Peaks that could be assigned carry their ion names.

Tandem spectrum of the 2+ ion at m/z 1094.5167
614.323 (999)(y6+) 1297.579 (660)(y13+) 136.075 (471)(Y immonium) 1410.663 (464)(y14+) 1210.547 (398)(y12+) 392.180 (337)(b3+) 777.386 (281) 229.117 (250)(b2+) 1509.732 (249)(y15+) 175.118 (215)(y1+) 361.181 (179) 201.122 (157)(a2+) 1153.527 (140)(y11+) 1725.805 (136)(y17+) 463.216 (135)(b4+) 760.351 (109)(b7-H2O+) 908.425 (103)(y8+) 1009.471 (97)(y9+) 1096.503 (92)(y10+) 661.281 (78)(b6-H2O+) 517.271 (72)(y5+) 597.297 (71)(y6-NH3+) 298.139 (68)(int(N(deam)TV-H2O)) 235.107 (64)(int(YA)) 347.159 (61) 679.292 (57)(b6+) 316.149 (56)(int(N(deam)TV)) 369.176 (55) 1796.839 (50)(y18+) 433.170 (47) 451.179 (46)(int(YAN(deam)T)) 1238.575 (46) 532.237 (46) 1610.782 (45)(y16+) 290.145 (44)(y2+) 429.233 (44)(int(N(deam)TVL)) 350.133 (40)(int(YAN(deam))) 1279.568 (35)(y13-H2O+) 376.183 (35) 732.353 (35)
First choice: DLYAN(deam)TVLSGGSTM(ox)FPGLGDR (98%)
Modifications: deamidation on N5 and oxidation on M14
Monoisotopic mass: 2187.0154 Da
Share of listed intensity explained: 88%
Observed mass: 2187.019 Da
Order not shown by the fragments: D1-L2, M14-F15, G17-G19

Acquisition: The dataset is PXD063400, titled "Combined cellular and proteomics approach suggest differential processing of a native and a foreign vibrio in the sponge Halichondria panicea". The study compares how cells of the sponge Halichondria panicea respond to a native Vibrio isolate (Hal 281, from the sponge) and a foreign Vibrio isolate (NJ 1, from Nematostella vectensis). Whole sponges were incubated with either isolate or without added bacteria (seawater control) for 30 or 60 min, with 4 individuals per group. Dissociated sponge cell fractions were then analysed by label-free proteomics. The proteins were cleaved with trypsin. Mass spectrometer Q Exactive Plus, fragmentation HCD.